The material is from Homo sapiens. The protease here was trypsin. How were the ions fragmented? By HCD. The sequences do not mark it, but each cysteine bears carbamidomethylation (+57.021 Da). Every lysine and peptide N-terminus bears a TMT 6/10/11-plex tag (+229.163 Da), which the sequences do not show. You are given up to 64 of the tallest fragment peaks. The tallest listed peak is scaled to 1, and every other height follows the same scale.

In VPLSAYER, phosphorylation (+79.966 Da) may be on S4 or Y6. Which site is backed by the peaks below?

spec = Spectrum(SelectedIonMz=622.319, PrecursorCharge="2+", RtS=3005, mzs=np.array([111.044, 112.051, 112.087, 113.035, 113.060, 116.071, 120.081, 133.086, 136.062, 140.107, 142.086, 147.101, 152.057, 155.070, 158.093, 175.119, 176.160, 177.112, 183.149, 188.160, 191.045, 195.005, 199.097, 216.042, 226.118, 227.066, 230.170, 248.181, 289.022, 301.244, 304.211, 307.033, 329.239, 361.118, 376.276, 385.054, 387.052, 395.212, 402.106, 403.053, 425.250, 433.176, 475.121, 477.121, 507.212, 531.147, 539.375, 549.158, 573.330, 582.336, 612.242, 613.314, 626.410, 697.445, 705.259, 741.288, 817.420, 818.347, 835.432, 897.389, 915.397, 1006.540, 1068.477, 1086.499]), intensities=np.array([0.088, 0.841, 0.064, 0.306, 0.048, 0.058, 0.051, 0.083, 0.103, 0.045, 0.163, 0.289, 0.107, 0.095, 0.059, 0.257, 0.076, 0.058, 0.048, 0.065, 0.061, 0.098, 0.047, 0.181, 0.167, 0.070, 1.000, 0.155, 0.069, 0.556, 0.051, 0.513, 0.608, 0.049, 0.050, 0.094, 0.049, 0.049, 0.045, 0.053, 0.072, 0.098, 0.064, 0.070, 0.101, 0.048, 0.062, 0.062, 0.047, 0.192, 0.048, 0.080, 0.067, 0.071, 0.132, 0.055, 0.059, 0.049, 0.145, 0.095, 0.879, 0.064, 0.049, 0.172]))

Modification at Y6 explains b4 at 626.410 and b5 at 697.445; modification at S4 does not. Modification site Y6, peptide VPLSAY(+79.97)ER.

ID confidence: 0.99
Matched peaks:
112.087 imm(R-NH3)
158.093 y1-NH3
175.119 y1
216.042 imm(Y(ph))
230.170 tag ion
301.244 a1
329.239 b1
402.106 int(SAY(+79.97))
531.147 int(SAY(+79.97)E)
539.375 b3
573.330 prec-H3PO4^2+
612.242 int(PLSAY(+79.97))
613.314 prec-H2O^2+
626.410 b4
697.445 b5
705.259 y5
741.288 int(PLSAY(+79.97)E)
818.347 y6
897.389 y7-H2O
915.397 y7